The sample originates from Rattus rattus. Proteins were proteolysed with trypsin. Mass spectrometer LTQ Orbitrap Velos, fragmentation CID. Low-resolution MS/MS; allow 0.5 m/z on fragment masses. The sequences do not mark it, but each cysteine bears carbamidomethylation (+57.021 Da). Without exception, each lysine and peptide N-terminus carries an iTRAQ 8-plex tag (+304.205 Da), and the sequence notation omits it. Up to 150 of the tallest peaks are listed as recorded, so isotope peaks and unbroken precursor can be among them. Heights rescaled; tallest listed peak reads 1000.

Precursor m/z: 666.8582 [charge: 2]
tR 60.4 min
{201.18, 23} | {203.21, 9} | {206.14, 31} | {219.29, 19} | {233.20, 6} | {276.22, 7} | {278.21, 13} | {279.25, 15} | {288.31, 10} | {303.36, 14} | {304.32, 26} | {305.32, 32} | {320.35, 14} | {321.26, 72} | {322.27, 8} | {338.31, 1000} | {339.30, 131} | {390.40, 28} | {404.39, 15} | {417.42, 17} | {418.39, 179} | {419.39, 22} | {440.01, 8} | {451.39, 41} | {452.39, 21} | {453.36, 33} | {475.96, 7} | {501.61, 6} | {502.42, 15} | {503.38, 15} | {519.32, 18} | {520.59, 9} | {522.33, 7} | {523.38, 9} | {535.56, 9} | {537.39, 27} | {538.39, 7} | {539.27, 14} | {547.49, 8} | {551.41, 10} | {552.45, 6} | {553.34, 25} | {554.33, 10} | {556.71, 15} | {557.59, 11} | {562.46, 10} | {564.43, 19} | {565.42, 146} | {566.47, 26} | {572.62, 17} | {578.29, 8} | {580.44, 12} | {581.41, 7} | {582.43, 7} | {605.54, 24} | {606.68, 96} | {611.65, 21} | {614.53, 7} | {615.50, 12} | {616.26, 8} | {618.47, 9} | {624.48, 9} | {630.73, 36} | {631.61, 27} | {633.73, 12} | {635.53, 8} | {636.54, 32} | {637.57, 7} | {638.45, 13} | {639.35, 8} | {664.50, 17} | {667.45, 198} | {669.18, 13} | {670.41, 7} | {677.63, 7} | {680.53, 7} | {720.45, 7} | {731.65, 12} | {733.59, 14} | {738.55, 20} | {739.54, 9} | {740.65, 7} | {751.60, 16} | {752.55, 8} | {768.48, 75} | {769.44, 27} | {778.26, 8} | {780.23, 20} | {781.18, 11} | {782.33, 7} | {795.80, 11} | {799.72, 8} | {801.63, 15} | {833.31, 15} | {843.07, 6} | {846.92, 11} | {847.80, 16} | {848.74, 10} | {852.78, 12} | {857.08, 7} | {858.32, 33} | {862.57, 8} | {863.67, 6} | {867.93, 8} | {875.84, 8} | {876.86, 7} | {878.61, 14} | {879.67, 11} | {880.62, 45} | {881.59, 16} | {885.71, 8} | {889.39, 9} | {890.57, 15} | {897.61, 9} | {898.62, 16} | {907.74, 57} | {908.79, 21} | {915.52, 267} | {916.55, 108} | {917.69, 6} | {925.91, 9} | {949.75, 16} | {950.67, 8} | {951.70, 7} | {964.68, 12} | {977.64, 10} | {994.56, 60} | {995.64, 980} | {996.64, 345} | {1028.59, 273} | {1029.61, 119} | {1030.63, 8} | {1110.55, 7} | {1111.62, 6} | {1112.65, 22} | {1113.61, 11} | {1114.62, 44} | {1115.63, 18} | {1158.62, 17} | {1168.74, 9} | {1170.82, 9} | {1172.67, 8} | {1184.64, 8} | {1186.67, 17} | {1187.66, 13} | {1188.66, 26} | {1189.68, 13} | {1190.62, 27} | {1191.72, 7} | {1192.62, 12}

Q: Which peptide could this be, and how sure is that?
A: LFVSEDYR
How sure: 99%

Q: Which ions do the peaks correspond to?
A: 338.31 (y2) | 453.36 (y3) | 768.48 (y6) | 915.52 (y7) | 418.39 (b1) | 565.42 (b2) | 880.62 (b5) | 995.64 (b6) | 321.26 (y2-NH3) | 390.40 (a1) | 537.39 (a2) | 636.54 (a3) | 419.39 (b1 iso1) | 566.47 (b2 iso1) | 769.44 (y6 iso1) | 881.59 (b5 iso1) | 916.55 (y7 iso1) | 996.64 (b6 iso1)

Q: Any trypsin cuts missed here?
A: No missed cleavages.

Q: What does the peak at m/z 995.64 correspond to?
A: m/z 995.64 is due to b6, that is, the first 6 residues (LFVSED), charge 1+.

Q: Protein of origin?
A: Crystallin beta-gamma domain containing 3 (Crybg3, M0RDY6, Rattus norvegicus), residues 1423 to 1430.